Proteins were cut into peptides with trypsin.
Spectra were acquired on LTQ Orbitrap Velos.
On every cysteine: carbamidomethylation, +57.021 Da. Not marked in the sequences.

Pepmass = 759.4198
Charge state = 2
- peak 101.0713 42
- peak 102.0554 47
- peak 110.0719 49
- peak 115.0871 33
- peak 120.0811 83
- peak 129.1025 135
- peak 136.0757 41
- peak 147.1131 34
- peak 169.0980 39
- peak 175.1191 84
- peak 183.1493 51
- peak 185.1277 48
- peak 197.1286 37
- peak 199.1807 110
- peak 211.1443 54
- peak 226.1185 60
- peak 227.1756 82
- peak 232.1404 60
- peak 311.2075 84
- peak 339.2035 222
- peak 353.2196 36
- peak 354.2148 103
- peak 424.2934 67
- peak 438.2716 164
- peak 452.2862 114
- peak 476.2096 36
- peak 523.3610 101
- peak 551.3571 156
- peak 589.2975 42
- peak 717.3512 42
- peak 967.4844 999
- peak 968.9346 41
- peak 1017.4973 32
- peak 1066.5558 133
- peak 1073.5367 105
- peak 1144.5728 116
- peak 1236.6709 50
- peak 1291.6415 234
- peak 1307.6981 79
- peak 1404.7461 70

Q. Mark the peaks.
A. [(185.13, "y1"), (967.48, "y9"), (1066.56, "y10"), (1236.67, "y12"), (1307.70, "y13"), (1404.75, "y14"), (211.14, "b2"), (339.20, "b4"), (452.29, "b5"), (551.36, "b6"), (183.15, "a2"), (311.21, "a4"), (424.29, "a5"), (523.36, "a6"), (169.10, "int. PA"), (197.13, "int. VP"), (226.12, "int. PAG"), (438.27, "int. PAGLV"), (101.07, "immonium Q")]

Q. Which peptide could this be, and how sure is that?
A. LPAGLVPSTNPSAQR[+10.0083]
Assignment confidence: firm

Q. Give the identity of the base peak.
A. The signal at m/z 967.4844 corresponds to y9, namely the last 9 residues (PSTNPSAQR), charge 1+.

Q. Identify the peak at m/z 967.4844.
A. The identity of the m/z 967.4844 peak is y9: the last 9 residues (PSTNPSAQR), charge 1+.